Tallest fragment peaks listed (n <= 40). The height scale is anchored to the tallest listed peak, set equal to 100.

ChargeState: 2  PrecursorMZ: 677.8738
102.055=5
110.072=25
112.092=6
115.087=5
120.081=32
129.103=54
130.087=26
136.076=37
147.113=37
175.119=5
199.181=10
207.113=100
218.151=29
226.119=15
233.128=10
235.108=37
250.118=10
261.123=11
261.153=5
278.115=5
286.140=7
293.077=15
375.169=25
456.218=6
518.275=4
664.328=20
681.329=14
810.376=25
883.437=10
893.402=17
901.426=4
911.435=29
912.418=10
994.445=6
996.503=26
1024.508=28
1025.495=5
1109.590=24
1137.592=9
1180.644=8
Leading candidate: RTPYYETLLAK, probability 99%
Modifications: none
Molecular formula: C63H99N15O18
Calculated monoisotopic mass: 1353.7293 Da
Mass error: +2.8 ppm
Intensity explained: 45%
From protein: aminomethyltransferase (gcvT, S5ZVJ4)
Measured neutral mass: 1353.733 Da
Marked peaks: y1 (147.113) | y2 (218.151) | b4 (518.275) | b5 (681.329) | b6 (810.376) | b7 (911.435) | b7(2+) (456.218) | b8 (1024.508) | b9 (1137.592) | y1-H2O (129.103) | y1-NH3 (130.087) | y10-H2O (1180.644) | b7-H2O (893.402) | a7 (883.437) | imm. E (102.055) | imm. Y (136.076)

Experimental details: Sample details: organism: Treponema pedis; material: cell pellet. Proteolysis: trypsin. Instrument used: Q Exactive.